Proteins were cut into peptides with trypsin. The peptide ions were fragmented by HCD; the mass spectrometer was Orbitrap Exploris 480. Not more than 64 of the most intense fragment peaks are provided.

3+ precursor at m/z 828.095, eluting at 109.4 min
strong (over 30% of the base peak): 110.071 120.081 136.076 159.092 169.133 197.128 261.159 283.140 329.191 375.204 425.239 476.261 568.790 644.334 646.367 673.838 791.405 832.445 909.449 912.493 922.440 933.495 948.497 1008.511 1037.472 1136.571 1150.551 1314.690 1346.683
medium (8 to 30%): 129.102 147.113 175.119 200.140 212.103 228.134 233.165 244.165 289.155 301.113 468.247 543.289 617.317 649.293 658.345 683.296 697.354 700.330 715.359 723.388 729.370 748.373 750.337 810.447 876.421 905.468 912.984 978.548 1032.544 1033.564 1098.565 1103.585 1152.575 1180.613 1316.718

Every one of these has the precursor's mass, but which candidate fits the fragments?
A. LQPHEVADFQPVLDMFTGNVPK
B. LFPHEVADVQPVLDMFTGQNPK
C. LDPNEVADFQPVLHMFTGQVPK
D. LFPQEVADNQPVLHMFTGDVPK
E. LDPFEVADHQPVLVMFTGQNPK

Choose B, LFPHEVADVQPVLDMFTGQNPK.

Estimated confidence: 90%
Explained peaks: imm(H) 110.071, imm(F) 120.081, y(1)-H2O 129.102, y(1) 147.113, int PV-CO 169.133, int PV 197.128, int VQ-CO 200.140, int NP 212.103, int VQ 228.134, a(2) 233.165, y(2) 244.165, b(2) 261.159, int PVLD 425.239, y(5) 543.289, b(10)++ 568.790, b(11)++ 617.317, y(6) 644.334, int PHEVAD 649.293, b(12)-NH3++ 658.345, y(12)++ 673.838, b(6) 723.388, y(7) 791.405, b(8) 909.449, y(8) 922.440, b(9) 1008.511, y(9) 1037.472, b(10) 1136.571, y(10) 1150.551, b(12)-H2O 1314.690, y(12) 1346.683